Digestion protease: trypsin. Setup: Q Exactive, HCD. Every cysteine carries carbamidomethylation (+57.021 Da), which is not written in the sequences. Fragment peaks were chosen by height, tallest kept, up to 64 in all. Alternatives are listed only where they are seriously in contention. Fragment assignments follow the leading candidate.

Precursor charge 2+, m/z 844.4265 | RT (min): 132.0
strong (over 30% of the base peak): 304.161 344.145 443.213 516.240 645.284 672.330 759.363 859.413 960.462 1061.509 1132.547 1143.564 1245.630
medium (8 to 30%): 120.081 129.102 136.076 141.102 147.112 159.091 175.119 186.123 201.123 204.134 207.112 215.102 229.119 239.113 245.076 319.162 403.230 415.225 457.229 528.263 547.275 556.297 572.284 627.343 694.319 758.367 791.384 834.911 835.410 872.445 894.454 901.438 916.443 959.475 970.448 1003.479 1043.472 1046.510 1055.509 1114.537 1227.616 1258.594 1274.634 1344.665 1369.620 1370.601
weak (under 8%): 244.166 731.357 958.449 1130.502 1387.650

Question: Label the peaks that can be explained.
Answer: y1 at 175.119, y2 at 304.161, y4 at 516.240, y5 at 645.284, y6 at 758.367, y7 at 859.413, y8 at 960.462, y9 at 1061.509, y10 at 1132.547, y11 at 1245.630, b2 at 215.102, b3 at 344.145, b4 at 443.213, b5 at 556.297, y10-H2O at 1114.537, y11-H2O at 1227.616, precursor-H2O++ at 835.410, int EV-CO at 201.123, int EV at 229.119, int DE at 245.076, int DEVL at 457.229

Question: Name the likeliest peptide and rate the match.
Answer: {"VDEVLATTTIEPDER": "99%"}

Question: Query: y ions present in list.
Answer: y1, y2, y4, y5, y6, y7, y8, y9, y10 and y11.

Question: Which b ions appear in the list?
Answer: b2, b3, b4 and b5.

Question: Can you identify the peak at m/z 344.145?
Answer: The m/z 344.145 peak is b3, meaning the first 3 residues (VDE), charge 1+.

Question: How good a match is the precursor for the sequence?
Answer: The error is +4.3 ppm relative to the theoretical m/z of 844.4229.